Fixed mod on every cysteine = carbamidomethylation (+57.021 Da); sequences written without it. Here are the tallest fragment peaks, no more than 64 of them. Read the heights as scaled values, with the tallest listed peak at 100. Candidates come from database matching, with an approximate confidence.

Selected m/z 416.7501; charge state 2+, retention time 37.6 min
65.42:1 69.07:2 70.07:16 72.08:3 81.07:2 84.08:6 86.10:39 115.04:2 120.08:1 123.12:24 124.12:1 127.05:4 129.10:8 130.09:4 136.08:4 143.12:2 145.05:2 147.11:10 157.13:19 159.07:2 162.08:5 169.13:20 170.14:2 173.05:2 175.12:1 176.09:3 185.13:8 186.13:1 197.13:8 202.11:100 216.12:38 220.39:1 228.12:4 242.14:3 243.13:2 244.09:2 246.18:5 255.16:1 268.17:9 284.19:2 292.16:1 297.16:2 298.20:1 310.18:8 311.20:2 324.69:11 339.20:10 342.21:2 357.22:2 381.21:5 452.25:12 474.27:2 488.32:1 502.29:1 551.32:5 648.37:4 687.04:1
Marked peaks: y1 +K 147.11, y2 +Y 310.18, y3 +A 381.21, y4 +A 452.25, y5 +V 551.32, y6 +P 648.37, y6++ 324.69, y1-H2O 129.10, y1-NH3 130.09, a2 157.13, int. APV 268.17, int. APVA 339.20, immonium P 70.07, immonium V 72.08, immonium K-NH3 84.08, immonium L/I 86.10, immonium Y 136.08
Hits:
1. IAPVAAYK 99%
Modified residues: none; Theoretical neutral mass: 831.4854 Da; Error: +0.2 ppm; Share of listed intensity explained: 39%; Bond coverage: 6 of 7; From protein: Iron-compound ABC transporter, iron compound-binding protein (SP_1032, A0A0H2UPT5); Protein positions: 147-154; Precursor neutral mass: 831.486 Da; Order not fixed by the main ion series: I1-A2

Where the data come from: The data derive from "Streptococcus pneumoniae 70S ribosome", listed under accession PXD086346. The sample was obtained from Streptococcus pneumoniae TIGR4. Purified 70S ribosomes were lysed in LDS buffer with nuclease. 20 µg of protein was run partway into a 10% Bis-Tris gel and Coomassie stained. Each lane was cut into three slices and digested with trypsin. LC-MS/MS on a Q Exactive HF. Experimental condition: strain: TIGR4; material: purified 70S ribosome; extract: in-gel trypsin digest, three gel slices. For digestion, trypsin was used. The peptides were measured on Q Exactive HF.